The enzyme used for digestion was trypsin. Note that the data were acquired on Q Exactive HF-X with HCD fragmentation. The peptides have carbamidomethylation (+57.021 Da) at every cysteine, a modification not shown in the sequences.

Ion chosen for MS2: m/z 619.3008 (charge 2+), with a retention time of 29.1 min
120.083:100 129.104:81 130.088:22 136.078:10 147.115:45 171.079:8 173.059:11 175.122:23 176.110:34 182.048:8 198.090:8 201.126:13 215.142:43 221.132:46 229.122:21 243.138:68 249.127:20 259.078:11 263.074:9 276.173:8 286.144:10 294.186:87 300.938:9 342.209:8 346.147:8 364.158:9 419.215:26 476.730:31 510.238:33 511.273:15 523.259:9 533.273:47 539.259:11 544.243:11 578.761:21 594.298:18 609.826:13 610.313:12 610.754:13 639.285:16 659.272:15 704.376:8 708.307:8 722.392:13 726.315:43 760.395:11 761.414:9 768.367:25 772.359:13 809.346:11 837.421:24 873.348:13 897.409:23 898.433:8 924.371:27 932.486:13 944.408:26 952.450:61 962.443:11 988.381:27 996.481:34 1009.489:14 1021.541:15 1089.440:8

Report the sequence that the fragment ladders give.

Since the precursor at m/z 619.3008 has charge 2+, its neutral mass is 1236.587 Da.

Take water plus a proton (19.018) as the start and read the y series from the C-terminus:
y1 147.115: +128.097 = K
y2 294.186: +147.071 = F
y4 523.259: +229.073 = a gap that could be D + N
y5 594.298: +71.039 = A
y6 722.392: +128.094 = K
y7 837.421: +115.029 = D
y8 952.450: +115.029 = possibly D
Between the last y ion and the whole peptide (MH+): 285.14 = a gap that could be E + R, or V + W

From a start of one proton (1.007), the b ions read from the N-terminal end:
b2 173.059: +172.052 = a gap that could be D + G
b3 286.144: +113.085 = L/I
b(n) 944.408: +658.264 = a gap, left open
Gap from the last b ion to MH+ - H2O: 275.18 = a gap that could be F + K

So far the sequence reads [gap 172.052]L[gap 115.029]DKA[gap 229.073]FK, with masses in place of the unread parts. Read L as L or I.

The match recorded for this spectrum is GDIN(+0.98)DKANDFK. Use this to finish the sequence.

Gap 172.052 -> GD (172.048)
Gap 115.029 -> N(+0.98) (115.027)
Gap 229.073 -> ND (229.070)
Whole peptide: calculated 1236.562 Da, measured 1236.587.

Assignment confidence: 99%
Explained peaks: 147.115 (y1), 294.186 (y2), 523.259 (y4), 594.298 (y5), 722.392 (y6), 837.421 (y7), 419.215 (y7^2+), 952.450 (y8), 476.730 (y8^2+), 533.273 (y9^2+), 173.059 (b2), 286.144 (b3), 944.408 (b9), 129.104 (y1-18), 130.088 (y1-17), 276.173 (y2-18), 120.083 (immonium F)